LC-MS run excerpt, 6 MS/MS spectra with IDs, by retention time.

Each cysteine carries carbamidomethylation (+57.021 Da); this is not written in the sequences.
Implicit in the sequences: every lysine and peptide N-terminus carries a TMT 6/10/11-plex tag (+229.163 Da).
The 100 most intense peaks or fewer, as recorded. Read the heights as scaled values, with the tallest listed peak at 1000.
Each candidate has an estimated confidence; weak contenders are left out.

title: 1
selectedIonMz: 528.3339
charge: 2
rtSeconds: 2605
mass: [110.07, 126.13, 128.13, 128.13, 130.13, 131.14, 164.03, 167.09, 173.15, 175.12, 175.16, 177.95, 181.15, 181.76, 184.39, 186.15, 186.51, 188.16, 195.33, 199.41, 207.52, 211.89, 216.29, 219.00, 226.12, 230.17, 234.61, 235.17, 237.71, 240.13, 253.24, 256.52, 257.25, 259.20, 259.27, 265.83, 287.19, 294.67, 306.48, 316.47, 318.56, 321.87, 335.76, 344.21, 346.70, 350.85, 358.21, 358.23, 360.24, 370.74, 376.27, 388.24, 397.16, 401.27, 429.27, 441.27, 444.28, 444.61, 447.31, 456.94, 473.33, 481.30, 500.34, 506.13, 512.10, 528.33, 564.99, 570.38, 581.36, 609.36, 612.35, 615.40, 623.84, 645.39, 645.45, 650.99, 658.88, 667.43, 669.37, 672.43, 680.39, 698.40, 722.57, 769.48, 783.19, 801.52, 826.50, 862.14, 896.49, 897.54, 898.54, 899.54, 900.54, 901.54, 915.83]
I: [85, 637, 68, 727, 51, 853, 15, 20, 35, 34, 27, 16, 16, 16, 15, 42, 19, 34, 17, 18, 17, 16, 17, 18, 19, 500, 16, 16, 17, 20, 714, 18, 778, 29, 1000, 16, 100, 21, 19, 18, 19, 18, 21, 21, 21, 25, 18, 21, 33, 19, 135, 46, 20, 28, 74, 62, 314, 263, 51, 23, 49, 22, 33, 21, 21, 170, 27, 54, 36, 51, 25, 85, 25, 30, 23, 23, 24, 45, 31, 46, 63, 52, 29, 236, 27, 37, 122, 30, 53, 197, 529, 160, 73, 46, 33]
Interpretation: GPGPAAK
Confidence: 90%
Calculated mass: 1054.6541 Da; Precursor mass error: -0.8 ppm; Explained intensity: 40%; Order not fixed by the main ion series: P4-A5
Fragment annotation:
mz,ion
131.14,tag reporter
128.13,tag reporter
126.13,tag reporter
230.17,whole tag
769.48,y6
528.33,precursor²⁺
376.27,y1
287.19,b1
615.40,y4
128.13,tag reporter
680.39,b6
441.27,b3
609.36,b5
130.13,tag reporter
447.31,y2
672.43,y5
581.36,a5
500.34,y3-H2O
259.20,a1

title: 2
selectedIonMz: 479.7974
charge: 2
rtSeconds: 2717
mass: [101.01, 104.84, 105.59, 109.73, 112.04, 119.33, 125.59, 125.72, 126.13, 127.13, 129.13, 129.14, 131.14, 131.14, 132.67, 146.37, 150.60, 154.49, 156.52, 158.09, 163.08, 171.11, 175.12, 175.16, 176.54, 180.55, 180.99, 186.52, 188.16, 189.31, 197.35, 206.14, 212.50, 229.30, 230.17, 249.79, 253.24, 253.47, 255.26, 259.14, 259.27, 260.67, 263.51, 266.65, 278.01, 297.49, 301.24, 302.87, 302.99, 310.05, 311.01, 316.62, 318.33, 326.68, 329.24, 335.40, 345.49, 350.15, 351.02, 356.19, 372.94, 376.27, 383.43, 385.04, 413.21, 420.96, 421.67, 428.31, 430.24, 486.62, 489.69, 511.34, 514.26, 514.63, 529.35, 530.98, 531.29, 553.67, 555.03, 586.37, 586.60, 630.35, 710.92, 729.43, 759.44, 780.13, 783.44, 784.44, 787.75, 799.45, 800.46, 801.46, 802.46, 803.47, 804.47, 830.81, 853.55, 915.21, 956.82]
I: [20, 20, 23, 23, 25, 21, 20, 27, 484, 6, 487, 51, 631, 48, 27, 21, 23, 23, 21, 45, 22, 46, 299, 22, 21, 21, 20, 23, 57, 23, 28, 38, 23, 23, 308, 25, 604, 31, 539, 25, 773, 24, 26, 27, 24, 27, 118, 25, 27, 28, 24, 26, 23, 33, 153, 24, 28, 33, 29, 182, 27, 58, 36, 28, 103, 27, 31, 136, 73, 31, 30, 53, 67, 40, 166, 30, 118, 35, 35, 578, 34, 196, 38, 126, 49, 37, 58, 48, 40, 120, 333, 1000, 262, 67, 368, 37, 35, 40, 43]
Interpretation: VVTGPTR
Confidence: 95%
Calculated mass: 957.5810 Da; Precursor mass error: -0.8 ppm; Explained intensity: 41%; Order not fixed by the main ion series: P5-T6
Fragment annotation:
mz,ion
131.14,tag reporter
586.37,b4
129.13,tag reporter
126.13,tag reporter
230.17,whole tag
175.12,y1
630.35,y6
356.19,y3-NH3
529.35,b3
329.24,b1
428.31,b2
531.29,y5
301.24,a1
413.21,y4-NH3
430.24,y4
514.26,y5-NH3
511.34,b3-H2O
129.14,tag reporter
131.14,tag reporter
158.09,y1-NH3
259.14,y2-NH3
127.13,tag reporter

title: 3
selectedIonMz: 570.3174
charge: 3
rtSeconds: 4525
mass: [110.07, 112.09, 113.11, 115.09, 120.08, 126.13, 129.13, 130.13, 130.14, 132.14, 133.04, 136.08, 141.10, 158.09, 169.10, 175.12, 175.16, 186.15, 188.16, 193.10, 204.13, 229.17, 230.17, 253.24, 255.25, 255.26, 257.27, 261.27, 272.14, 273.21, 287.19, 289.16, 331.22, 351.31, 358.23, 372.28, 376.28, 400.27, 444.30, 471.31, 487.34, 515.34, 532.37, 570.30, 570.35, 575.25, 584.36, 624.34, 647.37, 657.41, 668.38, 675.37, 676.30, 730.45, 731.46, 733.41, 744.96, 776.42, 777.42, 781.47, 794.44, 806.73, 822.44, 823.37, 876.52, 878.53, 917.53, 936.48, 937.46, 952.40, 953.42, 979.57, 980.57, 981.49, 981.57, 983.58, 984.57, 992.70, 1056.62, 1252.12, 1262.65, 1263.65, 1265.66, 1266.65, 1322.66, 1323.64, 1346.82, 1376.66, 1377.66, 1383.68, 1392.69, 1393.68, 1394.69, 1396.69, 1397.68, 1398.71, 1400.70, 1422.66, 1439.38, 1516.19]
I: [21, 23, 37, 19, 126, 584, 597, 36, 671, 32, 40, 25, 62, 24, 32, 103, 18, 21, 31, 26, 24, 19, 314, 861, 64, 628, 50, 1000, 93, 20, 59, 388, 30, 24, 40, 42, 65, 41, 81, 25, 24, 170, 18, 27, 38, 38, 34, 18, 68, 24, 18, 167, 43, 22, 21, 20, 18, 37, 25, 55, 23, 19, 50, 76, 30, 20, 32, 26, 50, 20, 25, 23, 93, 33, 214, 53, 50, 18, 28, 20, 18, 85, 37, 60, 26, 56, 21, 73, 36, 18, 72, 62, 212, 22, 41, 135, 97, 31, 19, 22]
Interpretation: GIKEFTGNDNR
Confidence: 90%
Calculated mass: 1707.9310 Da; Precursor mass error: -0.4 ppm; Explained intensity: 35%; Order not fixed by the main ion series: G7-D9
Fragment annotation:
mz,ion
130.14,tag reporter
129.13,tag reporter
126.13,tag reporter
289.16,y2
230.17,whole tag
120.08,imm. F
175.12,y1
272.14,y2-NH3
823.37,y7
287.19,b1
676.30,y6
372.28,a2
400.27,b2
575.25,y5
130.13,tag reporter
158.09,y1-NH3
112.09,imm. R-NH3
952.40,y8

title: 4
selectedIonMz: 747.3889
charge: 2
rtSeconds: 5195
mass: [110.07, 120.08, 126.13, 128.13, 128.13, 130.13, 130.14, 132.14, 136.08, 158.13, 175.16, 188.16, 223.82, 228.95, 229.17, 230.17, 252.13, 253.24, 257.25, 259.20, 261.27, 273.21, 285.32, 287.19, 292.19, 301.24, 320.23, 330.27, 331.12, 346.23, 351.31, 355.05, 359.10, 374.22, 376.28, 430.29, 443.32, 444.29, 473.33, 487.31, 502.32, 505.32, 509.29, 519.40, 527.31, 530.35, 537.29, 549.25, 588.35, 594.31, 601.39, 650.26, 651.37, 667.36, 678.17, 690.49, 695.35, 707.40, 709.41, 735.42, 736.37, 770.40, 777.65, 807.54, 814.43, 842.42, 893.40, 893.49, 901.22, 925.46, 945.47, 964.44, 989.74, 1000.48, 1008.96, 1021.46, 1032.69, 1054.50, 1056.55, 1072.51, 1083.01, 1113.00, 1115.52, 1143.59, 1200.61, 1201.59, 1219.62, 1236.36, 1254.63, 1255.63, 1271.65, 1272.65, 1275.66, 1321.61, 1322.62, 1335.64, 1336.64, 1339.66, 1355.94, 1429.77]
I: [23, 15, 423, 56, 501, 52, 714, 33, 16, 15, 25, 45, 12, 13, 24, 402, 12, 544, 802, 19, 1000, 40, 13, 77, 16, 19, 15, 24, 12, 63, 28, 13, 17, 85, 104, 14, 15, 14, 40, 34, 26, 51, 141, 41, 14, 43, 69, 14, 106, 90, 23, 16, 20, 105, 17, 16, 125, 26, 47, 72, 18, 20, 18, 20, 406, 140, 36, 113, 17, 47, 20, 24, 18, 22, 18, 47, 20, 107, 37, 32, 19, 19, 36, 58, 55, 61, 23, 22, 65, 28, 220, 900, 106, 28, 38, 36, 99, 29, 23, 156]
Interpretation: GSYGTFM(+15.99)EK
Confidence: 90%
Calculated mass: 1492.7638 Da; Precursor mass error: -0.3 ppm; Explained intensity: 44%; Order not fixed by the main ion series: none
Fragment annotation:
mz,ion
130.14,tag reporter
128.13,tag reporter
126.13,tag reporter
814.43,a6
230.17,whole tag
509.29,a3
842.42,b6
695.35,b5
893.49,y6-CH4SO
1054.50,b8-CH4SO
588.35,y3-CH4SO
667.36,a5
376.28,y1
594.31,b4
374.22,b2
287.19,b1
735.42,y4-CH4SO
537.29,b3
346.23,a2
1143.59,y8-CH4SO
128.13,tag reporter
130.13,tag reporter
505.32,y2
925.46,b7-CH4SO
1056.55,y7-CH4SO
487.31,y2-H2O
259.20,a1
136.08,imm. Y
120.08,imm. F

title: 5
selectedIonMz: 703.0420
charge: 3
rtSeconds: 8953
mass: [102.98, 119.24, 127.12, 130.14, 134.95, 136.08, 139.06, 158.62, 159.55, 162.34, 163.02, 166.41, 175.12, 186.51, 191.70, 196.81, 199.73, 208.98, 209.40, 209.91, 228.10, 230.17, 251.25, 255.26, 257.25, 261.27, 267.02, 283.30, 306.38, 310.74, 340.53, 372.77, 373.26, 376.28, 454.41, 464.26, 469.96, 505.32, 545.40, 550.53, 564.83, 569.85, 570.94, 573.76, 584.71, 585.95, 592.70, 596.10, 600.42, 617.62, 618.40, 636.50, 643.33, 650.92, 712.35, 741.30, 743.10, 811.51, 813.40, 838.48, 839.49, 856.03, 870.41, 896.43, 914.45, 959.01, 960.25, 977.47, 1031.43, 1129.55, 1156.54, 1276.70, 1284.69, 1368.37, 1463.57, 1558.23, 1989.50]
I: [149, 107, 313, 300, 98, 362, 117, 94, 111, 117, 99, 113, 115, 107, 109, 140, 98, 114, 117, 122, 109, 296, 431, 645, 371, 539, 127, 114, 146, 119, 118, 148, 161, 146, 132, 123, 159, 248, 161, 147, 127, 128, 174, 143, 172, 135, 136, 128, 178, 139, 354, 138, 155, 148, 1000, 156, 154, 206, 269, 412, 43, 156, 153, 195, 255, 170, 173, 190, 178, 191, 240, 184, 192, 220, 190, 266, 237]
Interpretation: FGYDTTQNIGYIEK
Confidence: 99%
Calculated mass: 2106.1039 Da; Precursor mass error: +0.1 ppm; Explained intensity: 31%; Order not fixed by the main ion series: F1-D4, Q7-N8, G10-Y11
Fragment annotation:
mz,ion
712.35,b4
838.48,y5
136.08,imm. Y
618.40,y3
127.12,tag reporter
130.14,tag reporter
230.17,whole tag
813.40,b5
914.45,b6
505.32,y2
1156.54,b8
896.43,b6-H2O
1276.70,y9-H2O
376.28,y1
839.49,y5 M+1

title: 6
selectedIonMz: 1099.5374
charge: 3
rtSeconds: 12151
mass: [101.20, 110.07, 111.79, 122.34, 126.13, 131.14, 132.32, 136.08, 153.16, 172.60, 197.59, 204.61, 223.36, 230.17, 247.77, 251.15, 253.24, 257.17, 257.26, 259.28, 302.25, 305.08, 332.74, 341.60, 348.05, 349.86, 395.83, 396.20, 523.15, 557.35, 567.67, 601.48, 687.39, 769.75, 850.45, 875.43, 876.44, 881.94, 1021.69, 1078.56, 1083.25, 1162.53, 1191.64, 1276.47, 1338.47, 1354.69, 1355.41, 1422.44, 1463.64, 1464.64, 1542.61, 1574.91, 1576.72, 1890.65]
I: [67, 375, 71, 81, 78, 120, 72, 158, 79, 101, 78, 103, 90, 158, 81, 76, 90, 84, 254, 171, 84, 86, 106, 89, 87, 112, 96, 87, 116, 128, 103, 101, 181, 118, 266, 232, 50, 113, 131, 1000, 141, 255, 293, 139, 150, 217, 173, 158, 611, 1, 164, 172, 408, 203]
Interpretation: LQTDYIDLYQTHLWDDATPIEETMR
Confidence: 90%
Calculated mass: 3295.5910 Da; Precursor mass error: -0.2 ppm; Explained intensity: 51%; Order not fixed by the main ion series: L1-D4, I6-D7, Q10-H12, W14-D15, D16-T18, P19-R25
Fragment annotation:
mz,ion
1078.56,b7
1463.64,y12
1576.72,y13
110.07,imm. H
1191.64,b8
850.45,b5
1162.53,y10
875.43,y7
1354.69,b9
687.39,b4
136.08,imm. Y
230.17,whole tag
131.14,tag reporter
126.13,tag reporter
251.15,internal HL
876.44,y7 M+1
1464.64,y12 M+1

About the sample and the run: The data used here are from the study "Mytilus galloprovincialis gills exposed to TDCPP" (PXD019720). This sample is of Mytilus galloprovincialis origin. Experimental condition: run type: fraction series; material: gills; mixed conditions: control, solvent control (acetone) and TDCPP 10 µg/L at 7 and 28 days; extract: high pH reversed-phase peptide fraction; fraction: fraction 5. The peptides result from digestion with trypsin. Acquisition instrument: LTQ Orbitrap Elite.